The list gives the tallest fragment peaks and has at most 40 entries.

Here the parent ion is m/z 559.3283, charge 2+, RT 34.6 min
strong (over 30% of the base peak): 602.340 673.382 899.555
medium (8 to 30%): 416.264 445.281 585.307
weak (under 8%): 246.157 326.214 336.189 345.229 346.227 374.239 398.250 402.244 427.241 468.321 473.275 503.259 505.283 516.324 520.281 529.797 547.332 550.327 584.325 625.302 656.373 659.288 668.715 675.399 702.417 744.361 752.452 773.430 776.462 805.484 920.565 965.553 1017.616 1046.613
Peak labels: 246.157 = y2, 602.340 = y5, 673.382 = y6, 445.281 = b4, 516.324 = b5, 584.325 = y5-18, 585.307 = y5-17, 550.327 = parent-18^2
Peptide call: LLAFAEARAR
Reliability: 0.85
Precursor error: +1.5 ppm | Backbone bonds with an ion: 3 of 9 | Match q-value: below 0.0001 | From protein: Probable N-acetyltransferase 14 (NAT14, Q8WUY8) | Residues: 143-152 | Species: Homo sapiens | Residues whose order the peaks leave open: L1-F4, E6-R8, A9-R10

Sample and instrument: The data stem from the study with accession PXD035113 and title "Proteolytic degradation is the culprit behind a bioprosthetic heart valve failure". The sample originates from Homo sapiens. The digest was prepared with trypsin. Data acquired on maXis.